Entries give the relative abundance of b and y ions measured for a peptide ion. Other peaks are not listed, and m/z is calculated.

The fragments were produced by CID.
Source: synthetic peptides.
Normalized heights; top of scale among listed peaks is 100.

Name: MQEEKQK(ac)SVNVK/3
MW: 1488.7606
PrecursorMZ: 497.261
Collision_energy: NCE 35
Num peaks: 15
260.106 13 b2
358.719 1 y6++
389.149 4 b3
422.748 3 y7++
459.293 2 y4
472.729 2 b7++
518.192 1 b4
546.325 7 y5
551.317 9 y9++
615.838 100 y10++
646.286 1 b5
672.335 16 b11++
679.867 34 y11++
716.430 3 y6
844.489 1 y7

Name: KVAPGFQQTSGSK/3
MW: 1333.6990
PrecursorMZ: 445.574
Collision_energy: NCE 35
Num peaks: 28
147.113 1 y1
227.145 1 b5++
228.171 6 b2
234.145 4 y2
240.127 4 y5++
291.166 10 y3
299.208 82 b3
300.679 26 b6++
304.156 11 y6++
364.708 73 b7++
368.185 38 y7++
378.198 31 y4
396.261 4 b4
428.737 56 b8++
453.282 39 b5
470.230 10 y9++
479.246 80 y5
518.757 100 y10++
522.777 10 b10++
551.288 6 b11++
554.275 6 y11++
594.804 8 b12++
600.350 50 b6
603.809 4 y12++
607.305 88 y6
728.409 8 b7
735.363 13 y7
856.468 2 b8

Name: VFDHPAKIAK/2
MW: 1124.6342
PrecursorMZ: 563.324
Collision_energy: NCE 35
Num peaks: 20
218.150 8 y2
247.144 8 b2
331.234 8 y3
362.171 11 b3
382.742 43 y7++
440.256 41 y8++
454.753 5 b8++
459.329 5 y4
490.272 24 b9++
499.230 70 b4
513.790 41 y9++
530.366 32 y5
596.283 3 b5
627.419 100 y6
667.320 8 b6
764.478 30 y7
795.415 14 b7
879.505 30 y8
908.499 16 b8
979.536 46 b9

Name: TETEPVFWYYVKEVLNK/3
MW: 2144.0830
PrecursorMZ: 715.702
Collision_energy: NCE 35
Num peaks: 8
231.098 4 b2
461.188 2 b4
671.364 1 y10++
744.898 2 y11++
842.958 41 y13++
907.480 8 y14++
958.004 100 y15++
1022.525 1 y16++